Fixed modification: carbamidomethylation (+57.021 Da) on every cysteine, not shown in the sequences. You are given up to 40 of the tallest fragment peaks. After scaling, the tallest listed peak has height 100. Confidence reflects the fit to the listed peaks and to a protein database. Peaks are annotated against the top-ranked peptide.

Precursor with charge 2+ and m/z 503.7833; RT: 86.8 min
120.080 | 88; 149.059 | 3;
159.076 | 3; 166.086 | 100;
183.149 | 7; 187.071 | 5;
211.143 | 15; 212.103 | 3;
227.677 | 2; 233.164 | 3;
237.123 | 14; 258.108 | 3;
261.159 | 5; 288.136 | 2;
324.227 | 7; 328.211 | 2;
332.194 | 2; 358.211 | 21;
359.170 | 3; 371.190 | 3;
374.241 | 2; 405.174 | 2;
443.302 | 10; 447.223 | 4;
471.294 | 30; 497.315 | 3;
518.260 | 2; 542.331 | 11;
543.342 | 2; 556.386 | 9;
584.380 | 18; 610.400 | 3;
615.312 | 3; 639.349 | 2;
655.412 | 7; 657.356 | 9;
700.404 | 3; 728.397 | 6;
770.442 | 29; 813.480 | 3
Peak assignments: y1+ +F = 166.086; y2+ +A = 237.123; b2+ +LP = 211.143; b3+ +I = 324.227; b4+ +F = 471.294; b5+ +I = 584.380; b6+ +A = 655.412; b7+ +D = 770.442; y4-H2O+ = 405.174; y5-H2O+ = 518.260; a2+ = 183.149; a4+ = 443.302; a5+ = 556.386; int(AD-CO) = 159.076; int(AD) = 187.071; int(IF-CO) = 233.164; int(ADA) = 258.108; int(IF) = 261.159; int(FIA) = 332.194; int(PIF) = 358.211; int(IADA) = 371.190; int(IFI) = 374.241; int(FIAD) = 447.223; int(PIFIA) = 542.331; int(PIFIAD) = 657.356; immonium F = 120.080
Suggested sequence: LPIFIADAF [99%]
Modified residues: none
Monoisotopic mass: 1005.5535 Da
Precursor mass error: -1.5 ppm
Explained intensity: 91%
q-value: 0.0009
Protein: Phenazine biosynthesis-like domain-containing protein (PBLD, P30039)
Residues: 3-11
Protein's organism: Homo sapiens
Residues the ladder does not order: L1-P2

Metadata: Sample origin: Homo sapiens. Recorded for this sample: material: colon biopsy tissue; clinical group: severe ulcerative colitis; treatment: none (no infliximab history). Proteolysis: trypsin. Acquisition details: instrument Orbitrap Exploris 480, fragmentation HCD.